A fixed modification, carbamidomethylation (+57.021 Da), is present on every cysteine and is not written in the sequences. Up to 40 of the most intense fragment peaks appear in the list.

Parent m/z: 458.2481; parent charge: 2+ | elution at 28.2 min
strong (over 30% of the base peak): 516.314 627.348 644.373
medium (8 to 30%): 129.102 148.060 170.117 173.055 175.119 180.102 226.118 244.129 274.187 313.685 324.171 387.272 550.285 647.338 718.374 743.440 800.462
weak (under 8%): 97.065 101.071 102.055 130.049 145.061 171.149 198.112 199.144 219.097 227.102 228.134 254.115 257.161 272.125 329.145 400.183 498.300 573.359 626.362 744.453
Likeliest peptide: N[+0.9840]GVQELVR (99%)
PTMs: deamidation on N1; Chemical formula: C38H66N12O14; Monoisotopic mass: 914.4821 Da; Error: -0.5 ppm; Bonds covered: 7 of 7; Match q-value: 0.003
Peak annotations:
m/z 175.12: y1+
m/z 274.19: y2+
m/z 387.27: y3+
m/z 516.31: y4+
m/z 644.37: y5+
m/z 743.44: y6+
m/z 800.46: y7+
m/z 173.06: b2+
m/z 272.13: b3+
m/z 400.18: b4+
m/z 257.16: y2-NH3+
m/z 498.30: y4-H2O+
m/z 626.36: y5-H2O+
m/z 627.35: y5-NH3+
m/z 313.69: y5-H2O++
m/z 254.12: b3-H2O+
m/z 145.06: a2+
m/z 244.13: a3+
m/z 228.13: internal VQ
m/z 101.07: Q immonium
m/z 102.06: E immonium

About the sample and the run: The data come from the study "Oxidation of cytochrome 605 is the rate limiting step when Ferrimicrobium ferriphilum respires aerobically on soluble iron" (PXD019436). Organism(s): Ferrimicrobium acidiphilum DSM 19497. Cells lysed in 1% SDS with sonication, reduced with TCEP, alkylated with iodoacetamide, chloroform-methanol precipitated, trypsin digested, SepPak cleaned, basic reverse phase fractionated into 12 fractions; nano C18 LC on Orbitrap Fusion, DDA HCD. The sample: strain: DSM 19497; material: cells. Protease: trypsin. Tandem mass spectra were obtained on Orbitrap Fusion by means of HCD fragmentation.